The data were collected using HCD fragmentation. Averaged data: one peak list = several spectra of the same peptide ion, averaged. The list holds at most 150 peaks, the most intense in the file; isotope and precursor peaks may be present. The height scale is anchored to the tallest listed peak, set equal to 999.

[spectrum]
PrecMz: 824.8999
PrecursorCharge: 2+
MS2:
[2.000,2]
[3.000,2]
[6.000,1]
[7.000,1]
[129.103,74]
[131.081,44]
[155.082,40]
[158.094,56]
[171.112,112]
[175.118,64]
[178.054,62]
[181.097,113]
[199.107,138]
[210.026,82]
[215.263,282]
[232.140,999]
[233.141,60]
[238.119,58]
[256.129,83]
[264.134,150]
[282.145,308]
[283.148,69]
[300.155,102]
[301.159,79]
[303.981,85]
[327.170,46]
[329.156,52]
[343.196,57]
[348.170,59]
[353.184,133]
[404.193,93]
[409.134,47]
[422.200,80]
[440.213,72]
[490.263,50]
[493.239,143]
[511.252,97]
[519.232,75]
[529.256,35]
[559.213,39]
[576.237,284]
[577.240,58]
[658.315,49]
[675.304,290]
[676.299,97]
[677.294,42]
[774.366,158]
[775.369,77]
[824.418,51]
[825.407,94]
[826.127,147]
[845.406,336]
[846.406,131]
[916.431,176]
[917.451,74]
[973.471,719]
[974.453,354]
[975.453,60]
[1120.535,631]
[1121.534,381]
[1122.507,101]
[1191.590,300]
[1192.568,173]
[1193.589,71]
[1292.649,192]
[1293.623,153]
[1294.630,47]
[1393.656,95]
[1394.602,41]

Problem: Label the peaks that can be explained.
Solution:
  131.081 a2
  158.094 y1-NH3
  171.112 AV internal
  175.118 y1
  181.097 PT-H2O internal
  199.107 PT internal
  232.140 y2
  233.141 y2+i
  238.119 b3-H2O
  256.129 b3
  282.145 PTT-H2O internal
  283.148 PTT-H2O internal+i
  300.155 PTT internal
  329.156 y3-H2O
  440.213 b5-H2O
  511.252 b6-H2O
  529.256 b6
  559.213 y6-NH3
  576.237 y6
  577.240 y6+i
  658.315 b7-H2O
  675.304 y7
  676.299 y7+i
  677.294 y7+2i
  774.366 y8
  775.369 y8+i
  845.406 y9
  846.406 y9+i
  916.431 y10
  973.471 y11
  1120.535 y12
  1121.534 y12+i
  1191.590 y13
  1292.649 y14
  1393.656 y15

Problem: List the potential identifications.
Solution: SAPTTAFGAAVVGGDN[Deamidated]GR
Estimated probability: 99%

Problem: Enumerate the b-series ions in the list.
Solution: b3 and b6.